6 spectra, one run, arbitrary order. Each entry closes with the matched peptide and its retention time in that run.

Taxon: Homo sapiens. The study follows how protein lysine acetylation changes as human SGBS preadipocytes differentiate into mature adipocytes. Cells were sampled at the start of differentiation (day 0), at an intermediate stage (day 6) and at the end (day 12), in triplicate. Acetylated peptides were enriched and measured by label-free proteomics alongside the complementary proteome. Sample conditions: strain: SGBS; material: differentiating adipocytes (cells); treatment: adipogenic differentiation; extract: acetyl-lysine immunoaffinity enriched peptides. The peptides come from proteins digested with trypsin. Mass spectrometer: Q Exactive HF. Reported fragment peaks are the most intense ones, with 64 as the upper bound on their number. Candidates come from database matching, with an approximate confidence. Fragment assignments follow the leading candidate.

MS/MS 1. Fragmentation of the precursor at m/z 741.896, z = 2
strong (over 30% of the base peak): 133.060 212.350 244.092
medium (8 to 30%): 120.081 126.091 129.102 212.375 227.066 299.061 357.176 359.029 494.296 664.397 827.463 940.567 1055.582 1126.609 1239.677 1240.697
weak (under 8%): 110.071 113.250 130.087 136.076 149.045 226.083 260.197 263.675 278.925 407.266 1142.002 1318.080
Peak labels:
y2 260.197
y3 407.266
y4 494.296
y5 664.397
y6 827.463
y8 1055.582
y9 1126.609
y10 1239.677
b2 244.092
b3 357.176
y1-H2O 129.102
y1-NH3 130.087
b2-H2O 226.083
b2-NH3 227.066
Imm-F 120.081
Imm-K(ac)-NH3 126.091
Imm-Y 136.076
Plausible peptides:
  DQLADLYK[+42.0106]SFIK (prob. 0.99)
Elution time: 102.9 minutes

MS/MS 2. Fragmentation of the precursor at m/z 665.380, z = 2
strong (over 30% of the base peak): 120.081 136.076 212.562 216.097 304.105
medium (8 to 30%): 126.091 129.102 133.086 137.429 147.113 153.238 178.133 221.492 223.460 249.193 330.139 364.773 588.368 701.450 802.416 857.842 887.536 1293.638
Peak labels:
y1 147.113
y6 588.368
y7 701.450
y8 887.536
b2 216.097
b3 330.139
y1-H2O 129.102
Plausible peptides:
  TNNLWISLAAVK (prob. 0.99)
Elution time: 79.3 minutes

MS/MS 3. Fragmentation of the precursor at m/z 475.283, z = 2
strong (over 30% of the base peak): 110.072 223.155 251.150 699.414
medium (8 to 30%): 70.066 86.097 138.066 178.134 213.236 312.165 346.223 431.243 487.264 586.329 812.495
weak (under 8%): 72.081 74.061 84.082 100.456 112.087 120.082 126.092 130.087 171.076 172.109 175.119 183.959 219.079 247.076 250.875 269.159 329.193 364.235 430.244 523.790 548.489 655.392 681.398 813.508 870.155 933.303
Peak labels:
y1 175.119
y3 329.193
y4 430.244
y5 487.264
y6 586.329
y7 699.414
y8 812.495
b2 251.150
b3 364.235
y3-NH3 312.165
y7-H2O 681.398
b3-H2O 346.223
a2 223.155
Imm-P 70.066
Imm-V 72.081
Imm-T 74.061
Imm-L/I 86.097
Imm-H 110.072
Imm-R-NH3 112.087
Plausible peptides:
  HIIVGTPGR (prob. 0.99)
Elution time: 18.8 minutes

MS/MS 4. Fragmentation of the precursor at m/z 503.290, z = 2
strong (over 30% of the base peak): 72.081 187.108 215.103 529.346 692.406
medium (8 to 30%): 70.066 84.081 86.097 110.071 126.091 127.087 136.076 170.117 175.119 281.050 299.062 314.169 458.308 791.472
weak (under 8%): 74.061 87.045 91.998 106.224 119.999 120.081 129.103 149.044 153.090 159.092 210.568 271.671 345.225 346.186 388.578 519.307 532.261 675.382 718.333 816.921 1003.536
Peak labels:
y1 175.119
y2 345.225
y3 458.308
y4 529.346
y5 692.406
y6 791.472
b2 215.103
b3 314.169
y5-NH3 675.382
a2 187.108
Imm-V 72.081
Imm-L/I 86.097
Imm-K(ac)-NH3 126.091
Imm-Y 136.076
Plausible peptides:
  DVVYALK[+42.0106]R (prob. 0.99)
Elution time: 49.8 minutes

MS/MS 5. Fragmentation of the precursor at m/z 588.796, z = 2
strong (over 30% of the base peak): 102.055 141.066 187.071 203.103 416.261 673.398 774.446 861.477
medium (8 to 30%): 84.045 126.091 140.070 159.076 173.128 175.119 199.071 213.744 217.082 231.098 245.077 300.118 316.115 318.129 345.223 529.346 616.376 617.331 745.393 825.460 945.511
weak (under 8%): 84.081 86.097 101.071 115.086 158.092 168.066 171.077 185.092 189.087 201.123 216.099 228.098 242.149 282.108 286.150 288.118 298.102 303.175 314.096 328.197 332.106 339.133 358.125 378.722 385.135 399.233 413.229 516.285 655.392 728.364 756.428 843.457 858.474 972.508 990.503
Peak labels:
y1 175.119
y2 345.223
y3 416.261
y4 529.346
y5 616.376
y6 673.398
y7 774.446
y8 861.477
b2 187.071
b3 316.115
y1-NH3 158.092
y2-NH3 328.197
y3-NH3 399.233
y6-H2O 655.392
y7-H2O 756.428
y7-H2O++ 378.722
y9-H2O 972.508
b3-H2O 298.102
b4-H2O 385.135
a2 159.076
a3 288.118
internal ST-H2O 171.077
internal SI-CO 173.128
internal ST 189.087
internal ES-H2O 199.071
internal SI 201.123
internal ES 217.082
internal AK[+42.0106] 242.149
internal DE 245.077
internal EST-H2O 300.118
internal DES-H2O 314.096
internal EST 318.129
internal DES 332.106
Imm-E-H2O 84.045
Imm-L/I 86.097
Imm-E 102.055
Imm-K(ac)-NH3 126.091
Plausible peptides:
  ADESTGSIAK[+42.0106]R (prob. 0.99)
Elution time: 20.5 minutes

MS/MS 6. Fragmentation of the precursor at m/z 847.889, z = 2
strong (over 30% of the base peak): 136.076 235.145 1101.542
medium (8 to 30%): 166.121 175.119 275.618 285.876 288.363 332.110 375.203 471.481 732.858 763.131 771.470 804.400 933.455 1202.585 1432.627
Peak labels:
y1 175.119
y3 375.203
y6 804.400
y7 933.455
y9 1101.542
y10 1202.585
y12 1432.627
a2 235.145
internal DDT 332.110
Imm-Y 136.076
Plausible peptides:
  YVDDTPAEQMK[+42.0106]AER (prob. 0.99)
Elution time: 45.5 minutes